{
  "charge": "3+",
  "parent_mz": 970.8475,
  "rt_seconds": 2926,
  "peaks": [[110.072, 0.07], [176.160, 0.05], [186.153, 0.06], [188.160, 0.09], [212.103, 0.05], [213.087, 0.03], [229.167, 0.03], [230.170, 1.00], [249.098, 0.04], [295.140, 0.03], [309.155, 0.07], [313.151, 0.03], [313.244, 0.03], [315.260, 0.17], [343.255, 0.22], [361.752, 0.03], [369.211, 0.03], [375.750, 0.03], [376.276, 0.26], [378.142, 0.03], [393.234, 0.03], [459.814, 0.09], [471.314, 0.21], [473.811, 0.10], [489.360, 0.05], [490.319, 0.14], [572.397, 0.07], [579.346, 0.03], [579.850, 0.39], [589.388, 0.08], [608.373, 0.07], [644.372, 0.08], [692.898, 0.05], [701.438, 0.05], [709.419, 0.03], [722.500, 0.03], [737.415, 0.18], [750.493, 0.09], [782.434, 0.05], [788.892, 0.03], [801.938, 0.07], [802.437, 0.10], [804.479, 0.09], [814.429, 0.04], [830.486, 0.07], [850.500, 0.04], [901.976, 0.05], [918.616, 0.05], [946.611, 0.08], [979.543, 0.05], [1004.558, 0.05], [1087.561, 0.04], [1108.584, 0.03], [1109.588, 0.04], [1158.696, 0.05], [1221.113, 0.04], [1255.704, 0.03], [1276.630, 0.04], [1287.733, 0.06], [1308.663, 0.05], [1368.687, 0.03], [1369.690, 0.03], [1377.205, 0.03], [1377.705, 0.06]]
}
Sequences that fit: no peptide assigned

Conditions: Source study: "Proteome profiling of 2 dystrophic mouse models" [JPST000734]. This one is from Mus musculus. The sample: strain: C57BL/6 background; material: tibialis anterior muscle; health: mixed: healthy and Duchenne muscular dystrophy models; multiplexed genotypes: wild type, mdx, mdx52 (3 mice each); fraction: IEF fraction 49. Protease for the digest: trypsin. Precursors were fragmented using HCD; instrument: Q Exactive.